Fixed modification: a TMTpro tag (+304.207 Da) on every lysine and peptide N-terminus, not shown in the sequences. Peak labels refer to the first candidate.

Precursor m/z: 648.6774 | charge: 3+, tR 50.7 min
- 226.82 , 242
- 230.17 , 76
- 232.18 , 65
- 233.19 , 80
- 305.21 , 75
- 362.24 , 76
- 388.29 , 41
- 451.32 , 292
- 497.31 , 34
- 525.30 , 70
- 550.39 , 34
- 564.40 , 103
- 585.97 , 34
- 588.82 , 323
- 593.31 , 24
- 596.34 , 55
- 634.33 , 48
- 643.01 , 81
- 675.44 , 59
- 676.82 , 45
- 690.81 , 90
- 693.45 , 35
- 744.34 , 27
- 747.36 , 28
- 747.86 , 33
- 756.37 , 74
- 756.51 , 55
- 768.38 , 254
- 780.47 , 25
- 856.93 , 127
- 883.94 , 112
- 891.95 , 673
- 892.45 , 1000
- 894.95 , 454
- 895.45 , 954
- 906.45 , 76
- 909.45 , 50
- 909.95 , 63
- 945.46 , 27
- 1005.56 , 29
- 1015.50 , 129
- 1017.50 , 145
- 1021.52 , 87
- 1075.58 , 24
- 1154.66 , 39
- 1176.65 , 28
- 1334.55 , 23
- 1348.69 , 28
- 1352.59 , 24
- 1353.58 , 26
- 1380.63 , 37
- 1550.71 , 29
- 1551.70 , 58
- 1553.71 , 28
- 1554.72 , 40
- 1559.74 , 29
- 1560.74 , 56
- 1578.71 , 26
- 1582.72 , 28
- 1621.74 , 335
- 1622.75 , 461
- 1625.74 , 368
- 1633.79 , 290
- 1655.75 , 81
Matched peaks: none made
Sequence: unidentified
Measured neutral mass: 1943.010 Da

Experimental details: The proteins underwent trypsin digestion. Instrument used: Orbitrap Fusion Lumos.